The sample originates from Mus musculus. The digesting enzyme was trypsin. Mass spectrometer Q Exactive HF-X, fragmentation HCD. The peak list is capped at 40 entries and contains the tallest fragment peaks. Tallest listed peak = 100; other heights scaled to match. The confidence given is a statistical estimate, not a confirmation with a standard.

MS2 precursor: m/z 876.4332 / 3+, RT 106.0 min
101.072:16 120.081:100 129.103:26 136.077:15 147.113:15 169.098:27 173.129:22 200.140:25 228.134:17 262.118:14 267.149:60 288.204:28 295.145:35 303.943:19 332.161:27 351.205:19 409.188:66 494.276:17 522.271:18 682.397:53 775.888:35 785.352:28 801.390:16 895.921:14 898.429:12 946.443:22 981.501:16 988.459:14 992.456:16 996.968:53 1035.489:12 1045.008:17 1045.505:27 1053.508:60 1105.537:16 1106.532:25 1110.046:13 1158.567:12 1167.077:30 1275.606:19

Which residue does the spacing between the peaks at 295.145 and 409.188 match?
The residue matching the gap of 114.043 is asparagine (N), residue mass 114.043.

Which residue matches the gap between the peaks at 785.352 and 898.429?
The gap equals 113.077 and corresponds to leucine or isoleucine (L/I), which has a residue mass of 113.084.

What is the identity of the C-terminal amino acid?
Lysine, K.

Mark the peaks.
147.113 [y1] | 351.205 [y3] | 785.352 [y7] | 898.429 [y8] | 1045.505 [y9] | 1275.606 [y11] | 895.921 [y16++] | 946.443 [y17++] | 996.968 [y18++] | 1053.508 [y19++] | 1110.046 [y20++] | 1167.077 [y21++] | 295.145 [b2] | 409.188 [b3] | 522.271 [b4] | 129.103 [y1-H2O] | 988.459 [y18-NH3++] | 1045.008 [y19-NH3++] | 267.149 [a2] | 494.276 [a4] | 200.140 [int(NI-CO)] | 228.134 [int(NI)] | 262.118 [int(FN)] | 120.081 [imm(F)]

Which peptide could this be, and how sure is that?
FFNILTTNTDGKTEFISSMEGFK [firm]

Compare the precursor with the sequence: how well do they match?
The m/z calculates to 876.4281, so the error is +5.8 ppm.

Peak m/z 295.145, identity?
The signal at m/z 295.145 corresponds to b2, namely the first 2 residues (FF), charge 1+.